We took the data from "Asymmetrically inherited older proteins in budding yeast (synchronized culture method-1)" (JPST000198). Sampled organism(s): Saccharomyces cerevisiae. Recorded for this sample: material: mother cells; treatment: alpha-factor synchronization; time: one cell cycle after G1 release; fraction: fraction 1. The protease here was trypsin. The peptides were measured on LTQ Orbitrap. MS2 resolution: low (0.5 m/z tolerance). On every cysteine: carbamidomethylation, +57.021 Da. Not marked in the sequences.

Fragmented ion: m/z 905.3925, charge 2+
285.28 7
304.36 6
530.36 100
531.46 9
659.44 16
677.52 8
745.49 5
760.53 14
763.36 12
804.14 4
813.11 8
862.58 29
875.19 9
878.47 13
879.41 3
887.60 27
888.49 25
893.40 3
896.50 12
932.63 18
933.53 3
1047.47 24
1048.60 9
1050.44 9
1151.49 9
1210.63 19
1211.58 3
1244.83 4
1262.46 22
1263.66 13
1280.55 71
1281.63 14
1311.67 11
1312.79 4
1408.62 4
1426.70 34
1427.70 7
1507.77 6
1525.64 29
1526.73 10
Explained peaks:
m/z 285.28: b3
m/z 304.36: y2
m/z 530.36: y4
m/z 531.46: y4 isotope
m/z 659.44: y5
m/z 745.49: b7-H2O
m/z 760.53: y6
m/z 763.36: b7
m/z 804.14: y14-H2O++
m/z 813.11: y14++
m/z 875.19: y7
m/z 878.47: b8
m/z 879.41: b8 isotope
m/z 896.50: precursor-H2O++
m/z 932.63: y8
m/z 933.53: y8 isotope
m/z 1047.47: y9
m/z 1048.60: y9 isotope
m/z 1050.44: b10
m/z 1151.49: b11
m/z 1210.63: y10
m/z 1211.58: y10 isotope
m/z 1262.46: b12-H2O
m/z 1280.55: b12
m/z 1281.63: b12 isotope
m/z 1311.67: y11
m/z 1312.79: y11 isotope
m/z 1408.62: y12-H2O
m/z 1426.70: y12
m/z 1427.70: y12 isotope
m/z 1507.77: y13-H2O
m/z 1525.64: y13
m/z 1526.73: y13 isotope
Assignment: NAVVDTYDGDTEPEER
Conf.: near certain, 99%
Mods: none
Chemical formula: C74H112N20O33
Monoisotopic mass: 1808.7701 Da
Cleavages seen: 12 of 15
Protein match: ATP-dependent helicase HRQ1 (HRQ1, Q05549)
Measured neutral mass: 1808.770 Da